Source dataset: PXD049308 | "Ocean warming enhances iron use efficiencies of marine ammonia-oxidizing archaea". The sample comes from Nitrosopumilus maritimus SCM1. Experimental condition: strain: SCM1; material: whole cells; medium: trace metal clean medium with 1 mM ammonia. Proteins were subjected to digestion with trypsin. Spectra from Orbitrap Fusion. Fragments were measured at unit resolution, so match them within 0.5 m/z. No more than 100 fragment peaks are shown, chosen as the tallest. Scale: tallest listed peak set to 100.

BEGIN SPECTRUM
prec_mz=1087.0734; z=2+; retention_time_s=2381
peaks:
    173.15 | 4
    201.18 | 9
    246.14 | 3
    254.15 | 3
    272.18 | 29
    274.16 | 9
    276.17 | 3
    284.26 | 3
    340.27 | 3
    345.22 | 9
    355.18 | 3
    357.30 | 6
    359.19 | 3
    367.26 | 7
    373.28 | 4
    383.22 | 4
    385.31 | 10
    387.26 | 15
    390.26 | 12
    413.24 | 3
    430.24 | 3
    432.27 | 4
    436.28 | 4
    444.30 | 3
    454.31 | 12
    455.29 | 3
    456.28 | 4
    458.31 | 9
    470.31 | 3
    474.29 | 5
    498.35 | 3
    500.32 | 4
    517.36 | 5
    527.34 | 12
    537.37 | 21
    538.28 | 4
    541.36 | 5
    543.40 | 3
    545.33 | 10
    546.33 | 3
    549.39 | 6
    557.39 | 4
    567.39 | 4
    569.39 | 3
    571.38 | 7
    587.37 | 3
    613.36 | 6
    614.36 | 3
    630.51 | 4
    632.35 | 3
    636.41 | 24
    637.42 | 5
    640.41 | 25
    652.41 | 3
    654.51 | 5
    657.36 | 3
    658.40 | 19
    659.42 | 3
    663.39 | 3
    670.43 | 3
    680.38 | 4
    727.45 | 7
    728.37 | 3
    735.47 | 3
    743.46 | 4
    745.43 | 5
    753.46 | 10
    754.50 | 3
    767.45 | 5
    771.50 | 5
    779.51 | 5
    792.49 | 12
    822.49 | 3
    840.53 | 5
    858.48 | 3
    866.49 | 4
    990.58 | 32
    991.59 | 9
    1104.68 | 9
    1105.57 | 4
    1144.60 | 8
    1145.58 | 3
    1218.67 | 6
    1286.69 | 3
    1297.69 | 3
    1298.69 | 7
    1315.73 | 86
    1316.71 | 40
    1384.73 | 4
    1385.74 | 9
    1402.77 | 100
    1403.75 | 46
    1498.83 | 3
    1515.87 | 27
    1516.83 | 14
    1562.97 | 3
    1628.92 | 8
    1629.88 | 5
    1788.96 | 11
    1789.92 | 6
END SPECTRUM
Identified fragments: y13+ 1402.77; y12+ 1315.73; y13+ isotope 1403.75; y12+ isotope 1316.71; y9+ 990.58; b3+ 272.18; y14+ 1515.87; b6-H2O+ 640.41; y5+ 636.41; y4+ 537.37; b6+ 658.40; y14+ isotope 1516.83; b5-H2O+ 527.34; y3+ 390.26; y7+ 792.49; y16+ 1788.96; b5+ 545.33; b4+ 385.31; b7-H2O+ 753.46; y13-NH3+ 1385.74; b2+ 201.18; y10+ 1104.68; y9+ isotope 991.59; y15+ 1628.92; y12-NH3+ 1298.69; b4-H2O+ 367.26; y16+ isotope 1789.92; a4+ 357.30; y11+ 1218.67; y5+ isotope 637.42; y15+ isotope 1629.88; b8-H2O+ 840.53; b7+ 771.50; a5+ 517.36; a6+ 630.51; y4+ isotope 538.28; a2+ 173.15; a7+ 743.46; y3-NH3+ 373.28; y13-H2O+ 1384.73; y10+ isotope 1105.57; y6+ 735.47; b5+ isotope 546.33; y2+ 276.17; b8+ 858.48; b6+ isotope 659.42; y14-NH3+ 1498.83; y12-H2O+ 1297.69; b3-H2O+ 254.15
Interpretation: TVAIC(+57.02)LISPNNPTGVVFNEK (confidence 99%)
Modifications: carbamidomethylation on C5
Molecular formula: C96H157N25O30S
Precursor mass error: +3.4 ppm
Intensity explained: 75%
Bonds covered: 16 of 19
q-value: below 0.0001
Protein match: Aminotransferase (Nmar_0177, A9A1V2)
Residues: 164-183
Protein's organism: Nitrosopumilus maritimus
Precursor neutral mass: 2172.132 Da
Order not shown by the fragments: T1-V2, P12-T13, E19-K20